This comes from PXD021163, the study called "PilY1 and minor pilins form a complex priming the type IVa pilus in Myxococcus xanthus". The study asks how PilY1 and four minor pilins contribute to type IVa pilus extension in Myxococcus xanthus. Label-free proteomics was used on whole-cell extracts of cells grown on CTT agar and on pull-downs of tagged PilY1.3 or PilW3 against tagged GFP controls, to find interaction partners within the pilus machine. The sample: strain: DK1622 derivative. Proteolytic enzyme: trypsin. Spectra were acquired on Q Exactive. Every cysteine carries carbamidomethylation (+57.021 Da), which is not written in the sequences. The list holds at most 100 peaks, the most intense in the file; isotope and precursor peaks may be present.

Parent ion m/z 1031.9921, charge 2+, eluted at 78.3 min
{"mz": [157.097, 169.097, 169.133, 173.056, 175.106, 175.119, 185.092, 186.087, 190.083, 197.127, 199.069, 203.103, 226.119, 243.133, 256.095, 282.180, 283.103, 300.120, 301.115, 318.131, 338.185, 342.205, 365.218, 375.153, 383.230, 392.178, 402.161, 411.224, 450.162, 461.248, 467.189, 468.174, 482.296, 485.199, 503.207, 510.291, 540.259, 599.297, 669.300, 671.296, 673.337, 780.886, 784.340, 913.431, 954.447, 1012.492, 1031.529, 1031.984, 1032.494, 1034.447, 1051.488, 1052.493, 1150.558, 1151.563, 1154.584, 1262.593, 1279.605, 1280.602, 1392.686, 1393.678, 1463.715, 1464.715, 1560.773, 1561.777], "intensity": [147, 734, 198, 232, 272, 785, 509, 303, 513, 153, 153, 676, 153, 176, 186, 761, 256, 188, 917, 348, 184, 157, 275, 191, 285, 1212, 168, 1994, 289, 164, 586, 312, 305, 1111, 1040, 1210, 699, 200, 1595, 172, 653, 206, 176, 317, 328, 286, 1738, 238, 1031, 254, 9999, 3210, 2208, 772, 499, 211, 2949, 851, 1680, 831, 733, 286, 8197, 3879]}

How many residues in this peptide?
A total of 19 residues.

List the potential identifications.
TTDGQPALEVPGLDEAMYR (0.99)

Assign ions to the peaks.
int. PA = 169.097 | int. VP-CO = 169.133 | int. DG = 173.056 | a_2 = 175.106 | y_1 = 175.119 | b_2-H2O = 185.092 | int. GQ = 186.087 | int. VP = 197.127 | b_2 = 203.103 | int. QP = 226.119 | int. LE = 243.133 | int. PAL = 282.180 | b_3-H2O = 300.120 | int. DGQ = 301.115 | b_3 = 318.131 | y_2 = 338.185 | int. LEV = 342.205 | b_4 = 375.153 | int. TDGQ = 402.161 | int. PALE = 411.224 | b_5-H2O = 485.199 | b_5 = 503.207 | int. PALEV = 510.291 | y_4 = 540.259 | y_5 = 669.300 | b_7 = 671.296 | y_14²⁺ = 780.886 | y_6 = 784.340 | b_9 = 913.431 | y_8 = 954.447 | b_10 = 1012.492 | y_9-NH3 = 1034.447 | y_9 = 1051.488 | y_9 13C = 1052.493 | y_10 = 1150.558 | y_10 13C = 1151.563 | y_11-NH3 = 1262.593 | y_11 = 1279.605 | y_11 13C = 1280.602 | y_12 = 1392.686 | y_12 13C = 1393.678 | y_13 = 1463.715 | y_13 13C = 1464.715 | y_14 = 1560.773 | y_14 13C = 1561.777

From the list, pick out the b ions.
b2, b3, b4, b5, b7, b9 and b10.

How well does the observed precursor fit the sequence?
Taking 1031.9911 as the calculated m/z, the error equals +0.9 ppm.

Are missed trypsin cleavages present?
None present.